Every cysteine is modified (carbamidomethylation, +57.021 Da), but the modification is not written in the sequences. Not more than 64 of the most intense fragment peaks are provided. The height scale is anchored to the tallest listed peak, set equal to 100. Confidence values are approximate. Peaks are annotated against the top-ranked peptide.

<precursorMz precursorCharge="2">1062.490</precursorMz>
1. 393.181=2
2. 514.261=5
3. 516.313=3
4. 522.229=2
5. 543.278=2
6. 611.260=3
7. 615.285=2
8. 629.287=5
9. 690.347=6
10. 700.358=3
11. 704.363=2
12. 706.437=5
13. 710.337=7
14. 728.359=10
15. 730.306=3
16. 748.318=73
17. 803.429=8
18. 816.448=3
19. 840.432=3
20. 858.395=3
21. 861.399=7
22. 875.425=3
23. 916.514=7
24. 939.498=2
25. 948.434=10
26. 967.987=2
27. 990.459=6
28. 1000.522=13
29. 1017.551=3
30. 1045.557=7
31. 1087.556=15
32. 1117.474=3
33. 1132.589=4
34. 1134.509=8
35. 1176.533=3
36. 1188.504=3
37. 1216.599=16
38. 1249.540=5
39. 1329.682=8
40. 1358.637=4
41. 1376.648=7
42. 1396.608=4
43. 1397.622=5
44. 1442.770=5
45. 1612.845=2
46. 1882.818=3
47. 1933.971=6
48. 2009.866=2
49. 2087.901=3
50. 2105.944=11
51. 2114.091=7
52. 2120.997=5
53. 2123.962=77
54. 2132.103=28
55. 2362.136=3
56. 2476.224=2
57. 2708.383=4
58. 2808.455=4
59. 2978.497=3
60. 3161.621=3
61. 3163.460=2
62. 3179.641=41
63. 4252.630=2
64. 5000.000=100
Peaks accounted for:
393.181 → y3 +DMK
748.318 → y6 +PEE
861.399 → y7 +I
948.434 → y8 +S
1134.509 → y9 +W
1249.540 → y10 +D
1396.608 → y11 +F
1882.818 → y16
514.261 → b5
629.287 → b6 +D
728.359 → b7 +V
875.425 → b8 +F
990.459 → b9 +D
1176.533 → b10 +W
1376.648 → b12 +SI
730.306 → y6-H2O
858.395 → b8-NH3
1358.637 → b12-H2O
700.358 → a7
2123.962 → precursor
1397.622 → y11 13C
Possible peptides:
1. LQSNADVFDWSIPEEDMK (very high, 99%)
PTMs: none
Calculated monoisotopic mass: 2122.9517 Da
Bond coverage: 10 of 17
Measured neutral mass: 2122.965 Da

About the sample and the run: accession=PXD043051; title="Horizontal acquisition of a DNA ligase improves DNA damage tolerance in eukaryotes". Species sampled: Adineta vaga. The sample: material: whole animal soluble protein extract. Cleavage enzyme: trypsin. The spectra were recorded on timsTOF Pro.